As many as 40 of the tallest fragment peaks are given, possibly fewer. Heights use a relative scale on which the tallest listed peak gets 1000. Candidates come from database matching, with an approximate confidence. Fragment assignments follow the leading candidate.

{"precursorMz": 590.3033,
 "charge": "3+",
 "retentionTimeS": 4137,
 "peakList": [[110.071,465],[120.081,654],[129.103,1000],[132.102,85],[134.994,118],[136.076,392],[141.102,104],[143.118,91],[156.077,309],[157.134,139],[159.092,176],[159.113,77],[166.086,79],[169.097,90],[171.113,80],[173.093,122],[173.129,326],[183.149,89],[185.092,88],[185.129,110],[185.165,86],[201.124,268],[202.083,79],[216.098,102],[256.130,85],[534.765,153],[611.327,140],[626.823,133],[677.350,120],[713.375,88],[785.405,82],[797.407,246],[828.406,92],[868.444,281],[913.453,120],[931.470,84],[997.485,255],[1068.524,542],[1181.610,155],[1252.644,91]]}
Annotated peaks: [(156.077, "y(1) +H"), (611.327, "y(5)"), (797.407, "y(6) +W"), (868.444, "y(7) +A"), (997.485, "y(8) +E"), (1068.524, "y(9) +A"), (534.765, "y(9)^2"), (1181.610, "y(10) +I"), (1252.644, "y(11) +A"), (626.823, "y(11)^2"), (677.350, "y(12)^2 +T"), (828.406, "y(15)^2 +SNT"), (201.124, "b(2) +LS"), (173.129, "a(2)"), (157.134, "internal AI-CO"), (173.093, "internal TA"), (185.129, "internal AI"), (202.083, "internal SN"), (216.098, "internal NT"), (110.071, "H immonium"), (159.092, "W immonium")]
Peptide call: LSNTTAIAEAWARLDH
Est. probability: 0.99
Modified residues: none
Mass error: -1.3 ppm
Share of listed intensity explained: 55%
Bond coverage: 11 of 15
Observed mass: 1767.888 Da
Order not shown by the fragments: N3-T4, A12-D15

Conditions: The study covers Escherichia coli and Homo sapiens. The sample: strain: A549; material: cells. The peptides were measured without protease digestion. Spectra were recorded on Orbitrap Exploris 480 using HCD fragmentation.